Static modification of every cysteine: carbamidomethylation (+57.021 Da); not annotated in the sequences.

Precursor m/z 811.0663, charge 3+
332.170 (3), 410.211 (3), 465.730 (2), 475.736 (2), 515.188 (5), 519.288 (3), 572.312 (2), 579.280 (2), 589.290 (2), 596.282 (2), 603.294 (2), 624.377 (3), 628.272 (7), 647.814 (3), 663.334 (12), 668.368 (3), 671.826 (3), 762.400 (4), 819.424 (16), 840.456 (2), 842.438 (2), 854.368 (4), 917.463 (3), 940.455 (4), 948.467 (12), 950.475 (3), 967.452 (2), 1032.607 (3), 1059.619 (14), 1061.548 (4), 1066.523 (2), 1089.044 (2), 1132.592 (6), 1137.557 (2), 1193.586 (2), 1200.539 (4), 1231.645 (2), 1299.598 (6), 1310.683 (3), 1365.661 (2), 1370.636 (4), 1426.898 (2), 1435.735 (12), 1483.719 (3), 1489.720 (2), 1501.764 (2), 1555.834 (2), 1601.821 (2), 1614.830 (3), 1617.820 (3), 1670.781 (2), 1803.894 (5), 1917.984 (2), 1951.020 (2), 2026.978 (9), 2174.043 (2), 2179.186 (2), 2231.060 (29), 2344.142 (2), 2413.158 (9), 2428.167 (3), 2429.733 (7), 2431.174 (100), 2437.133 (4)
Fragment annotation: y5 = 663.33 | y5²⁺ = 332.17 | y6 = 762.40 | y7 = 819.42 | y8 = 948.47 | y9 = 1061.55 | y10 = 1132.59 | y11 = 1231.65 | y14 = 1617.82 | y16²⁺ = 940.46 | y17 = 2026.98 | y18 = 2174.04 | y19 = 2231.06 | y20 = 2344.14 | b10 = 1200.54 | b11 = 1299.60 | b12 = 1370.64 | b13 = 1483.72 | y4-NH3 = 589.29 | y8-H2O²⁺ = 465.73 | precursor = 2431.17
Top candidate: SLGFFFDRDDVALEGVGHFFR (firm, 99%)
Monoisotopic mass: 2430.1757 Da
Precursor error: +0.6 ppm
Matched intensity: 61%
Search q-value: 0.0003
Order taken from the database: F6-D7, R8-D10, G17-R21

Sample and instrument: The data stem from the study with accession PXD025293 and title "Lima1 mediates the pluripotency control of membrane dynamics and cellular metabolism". The biological source of the sample is Mus musculus. Experimental condition: treatment: proximity-dependent biotinylation of Lima1 interactors; extract: anti-biotin antibody enrichment of biotinylated peptides. Protein digestion was performed with trypsin. Measurements were performed with timsTOF Pro as the instrument. Where isotope peaks gave a fragment's charge, it was converted to its singly charged m/z.